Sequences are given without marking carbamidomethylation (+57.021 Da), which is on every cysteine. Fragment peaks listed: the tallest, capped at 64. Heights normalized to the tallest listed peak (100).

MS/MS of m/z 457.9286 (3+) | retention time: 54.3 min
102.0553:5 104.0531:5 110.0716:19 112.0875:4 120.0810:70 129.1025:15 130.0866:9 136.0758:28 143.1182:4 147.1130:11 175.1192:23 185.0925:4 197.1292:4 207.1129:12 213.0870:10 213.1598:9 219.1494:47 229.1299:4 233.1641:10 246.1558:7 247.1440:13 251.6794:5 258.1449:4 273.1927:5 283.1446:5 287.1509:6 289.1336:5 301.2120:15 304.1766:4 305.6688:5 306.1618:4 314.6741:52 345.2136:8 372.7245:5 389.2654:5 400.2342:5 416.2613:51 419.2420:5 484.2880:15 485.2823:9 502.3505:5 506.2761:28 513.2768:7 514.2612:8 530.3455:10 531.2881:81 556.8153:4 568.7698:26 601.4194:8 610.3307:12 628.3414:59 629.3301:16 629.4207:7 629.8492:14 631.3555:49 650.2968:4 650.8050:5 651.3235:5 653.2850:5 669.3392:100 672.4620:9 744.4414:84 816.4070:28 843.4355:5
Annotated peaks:
| m/z | ion |
|---|---|
| 175.1192 | y1+ +R |
| 246.1558 | y2+ +A |
| 416.2613 | y4+ +GL |
| 531.2881 | y5+ +N[Deamidated] |
| 628.3414 | y6+ +P |
| 314.6741 | y6++ |
| 629.8492 | y11++ |
| 530.3455 | b4+ |
| 744.4414 | b6+ +VD |
| 372.7245 | b6++ |
| 229.1299 | y2-NH3+ |
| 514.2612 | y5-NH3+ |
| 306.1618 | y6-NH3++ |
| 400.2342 | b3-NH3+ |
| 233.1641 | a2+ |
| 389.2654 | a3+ |
| 502.3505 | a4+ |
| 185.0925 | int DP-CO |
| 213.0870 | int DP |
| 213.1598 | int IV |
| 304.1766 | int FR |
| 484.2880 | int RIVD |
| 112.0875 | imm. R-NH3 |
| 120.0810 | imm. F |
Leading candidate: IFRIVDPN[Deamidated]GLAR
Match probability: 99%
Elemental formula: C62H102N18O17 | Intensity explained: 49% | Cleavages seen: 7 of 11

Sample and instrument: Origin (species): Homo sapiens. The protease used was trypsin. Peptides were fragmented with HCD.